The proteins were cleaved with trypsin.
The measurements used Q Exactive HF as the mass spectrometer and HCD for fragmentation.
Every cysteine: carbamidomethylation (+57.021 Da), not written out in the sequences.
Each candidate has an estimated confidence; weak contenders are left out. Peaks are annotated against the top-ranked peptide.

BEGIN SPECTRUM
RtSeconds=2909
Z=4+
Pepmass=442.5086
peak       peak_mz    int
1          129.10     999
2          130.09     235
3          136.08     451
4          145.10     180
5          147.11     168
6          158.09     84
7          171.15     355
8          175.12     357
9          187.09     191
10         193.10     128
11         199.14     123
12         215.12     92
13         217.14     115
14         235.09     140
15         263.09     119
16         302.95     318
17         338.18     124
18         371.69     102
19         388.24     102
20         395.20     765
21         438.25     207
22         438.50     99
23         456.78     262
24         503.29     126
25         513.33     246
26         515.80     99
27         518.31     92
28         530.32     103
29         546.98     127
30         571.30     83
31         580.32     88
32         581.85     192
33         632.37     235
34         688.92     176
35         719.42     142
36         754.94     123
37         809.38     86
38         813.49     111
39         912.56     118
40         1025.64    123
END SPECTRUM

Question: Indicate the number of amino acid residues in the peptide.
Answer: The peptide is 16 residues long.

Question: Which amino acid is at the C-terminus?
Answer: K (lysine).

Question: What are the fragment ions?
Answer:
- y1-18, 129.10
- y9(2+), 456.78
- y10(2+), 513.33
- y12(2+), 632.37
- y1-17, 130.09
- precursor-17(4+), 438.25
- y11(2+), 581.85
- b3-18(2+), 187.09
- y13(2+), 688.92
- y1, 147.11
- y15(3+), 546.98
- y14(3+), 503.29
- y10, 1025.64
- y9, 912.56
- y8, 813.49
- y11(3+), 388.24
- b6(2+), 371.69
- precursor-17(4+) iso1, 438.50

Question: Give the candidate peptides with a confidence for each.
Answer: KMMLTHLVVRPGLGSK, probability 99%

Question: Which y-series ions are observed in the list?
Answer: y1, y8, y9, y10, y11, y12, y13, y14 and y15.

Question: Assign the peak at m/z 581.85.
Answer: m/z 581.85: y11(2+), the last 11 residues (HLVVRPGLGSK), charge 2+.

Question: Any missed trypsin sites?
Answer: The chain stayed uncut after K1, which makes 1.

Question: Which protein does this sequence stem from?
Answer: Chromodomain-helicase-DNA-binding protein 5 (CHD5, Q8TDI0), residues 1165 to 1180 (shared; other genes: 2).